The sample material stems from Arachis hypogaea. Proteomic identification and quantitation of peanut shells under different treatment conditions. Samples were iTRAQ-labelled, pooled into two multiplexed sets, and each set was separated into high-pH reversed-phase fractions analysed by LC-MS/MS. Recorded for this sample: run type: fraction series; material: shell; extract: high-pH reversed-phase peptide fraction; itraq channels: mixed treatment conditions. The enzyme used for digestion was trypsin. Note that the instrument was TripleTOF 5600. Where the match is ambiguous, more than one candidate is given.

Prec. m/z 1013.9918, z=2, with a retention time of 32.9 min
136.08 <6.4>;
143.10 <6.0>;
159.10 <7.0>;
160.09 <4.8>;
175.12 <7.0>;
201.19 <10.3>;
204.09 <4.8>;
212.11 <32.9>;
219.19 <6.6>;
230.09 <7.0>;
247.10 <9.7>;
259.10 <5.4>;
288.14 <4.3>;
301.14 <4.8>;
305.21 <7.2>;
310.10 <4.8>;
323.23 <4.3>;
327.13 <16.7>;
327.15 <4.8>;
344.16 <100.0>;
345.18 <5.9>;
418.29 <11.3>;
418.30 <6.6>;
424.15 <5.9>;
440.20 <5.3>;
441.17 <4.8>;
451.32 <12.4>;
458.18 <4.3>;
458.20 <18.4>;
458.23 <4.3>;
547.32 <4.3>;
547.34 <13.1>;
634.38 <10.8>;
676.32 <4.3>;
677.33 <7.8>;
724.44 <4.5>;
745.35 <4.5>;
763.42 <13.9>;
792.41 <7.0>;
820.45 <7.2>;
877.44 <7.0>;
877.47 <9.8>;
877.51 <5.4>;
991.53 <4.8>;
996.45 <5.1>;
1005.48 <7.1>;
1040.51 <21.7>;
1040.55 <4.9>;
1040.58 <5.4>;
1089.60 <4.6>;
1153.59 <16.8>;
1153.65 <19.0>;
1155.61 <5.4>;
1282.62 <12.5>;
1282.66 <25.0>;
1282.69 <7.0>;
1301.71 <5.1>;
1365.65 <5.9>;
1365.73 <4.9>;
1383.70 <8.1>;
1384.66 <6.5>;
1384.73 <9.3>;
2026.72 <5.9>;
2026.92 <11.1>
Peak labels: 136.08 is Y immonium; 247.10 is y2; 288.14 is internal TW; 305.21 is tag ion; 327.13 is y3-NH3; 344.16 is y3; 418.29 is b1; 441.17 is y4-NH3; 458.20 is y4; 547.34 is b2; 634.38 is b3; 763.42 is b4; 820.45 is b5; 877.44 is b6; 1005.48 is p-NH3++; 1040.51 is b7; 1153.59 is b8; 1282.66 is b9; 1383.70 is b10
Top candidate: [iTRAQ8plex]-IESEGGYIETWNPNN
Match confidence: uncertain
Also possible: [iTRAQ8plex]-LESEGGYIETWNPNN - uncertain
Leucine and isoleucine cannot be told apart here.
Precursor neutral mass: 2025.969 Da